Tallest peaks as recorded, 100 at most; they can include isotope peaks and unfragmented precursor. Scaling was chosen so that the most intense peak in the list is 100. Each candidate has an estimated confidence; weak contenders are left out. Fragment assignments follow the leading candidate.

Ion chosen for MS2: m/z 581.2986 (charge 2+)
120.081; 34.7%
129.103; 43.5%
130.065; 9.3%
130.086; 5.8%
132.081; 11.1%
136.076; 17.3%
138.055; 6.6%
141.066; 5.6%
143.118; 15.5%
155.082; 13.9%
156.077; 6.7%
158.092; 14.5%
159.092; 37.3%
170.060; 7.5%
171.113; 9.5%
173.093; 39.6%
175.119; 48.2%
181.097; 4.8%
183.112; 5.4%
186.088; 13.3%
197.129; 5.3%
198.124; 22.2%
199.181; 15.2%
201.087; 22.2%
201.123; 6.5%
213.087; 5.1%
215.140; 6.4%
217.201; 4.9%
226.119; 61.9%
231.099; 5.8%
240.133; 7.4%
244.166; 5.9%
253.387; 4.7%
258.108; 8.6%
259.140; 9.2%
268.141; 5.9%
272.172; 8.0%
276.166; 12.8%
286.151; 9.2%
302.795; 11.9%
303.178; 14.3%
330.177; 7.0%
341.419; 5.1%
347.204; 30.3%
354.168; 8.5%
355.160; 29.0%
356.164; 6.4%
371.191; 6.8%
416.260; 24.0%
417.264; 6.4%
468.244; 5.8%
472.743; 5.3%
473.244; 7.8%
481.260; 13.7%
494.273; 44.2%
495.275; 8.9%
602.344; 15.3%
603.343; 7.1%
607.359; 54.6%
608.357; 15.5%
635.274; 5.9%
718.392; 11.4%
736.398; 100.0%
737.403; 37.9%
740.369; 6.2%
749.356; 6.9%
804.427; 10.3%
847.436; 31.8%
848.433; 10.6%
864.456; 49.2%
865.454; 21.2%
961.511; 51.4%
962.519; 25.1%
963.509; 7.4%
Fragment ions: 175.119 y1 +R, 276.166 y2 +T, 347.204 y3 +A, 494.273 y4 +F, 607.359 y5 +L, 736.398 y6 +E, 864.456 y7 +Q, 961.511 y8 +P, 481.260 y8(2+), 201.087 b2 +AE, 158.092 y1-NH3, 259.140 y2-NH3, 330.177 y3-NH3, 718.392 y6-H2O, 847.436 y7-NH3, 472.743 y8-NH3(2+), 173.093 a2, 198.124 int(PQ-CO), 226.119 int(PQ), 258.108 int(QE), 355.160 int(EPQ), 371.191 int(QEL), 468.244 int(PQEL), 120.081 Imm-F, 356.164 int(EPQ) iso1, 495.275 y4 iso1, 608.357 y5 iso1, 737.403 y6 iso1, 848.433 y7-NH3 iso1, 865.454 y7 iso1, 962.519 y8 iso1
Shortlist:
  AEPQELFATR	very high, 99%
Modified residues: none
Calculated mass: 1160.5826 Da
Mass error: +0.1 ppm
Cleavages seen: 8 of 9
Measured neutral mass: 1160.583 Da

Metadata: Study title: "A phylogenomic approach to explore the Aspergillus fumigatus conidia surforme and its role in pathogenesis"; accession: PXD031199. Protease for the digest: trypsin. The mass spectrometer used for acquisition was Q Exactive HF.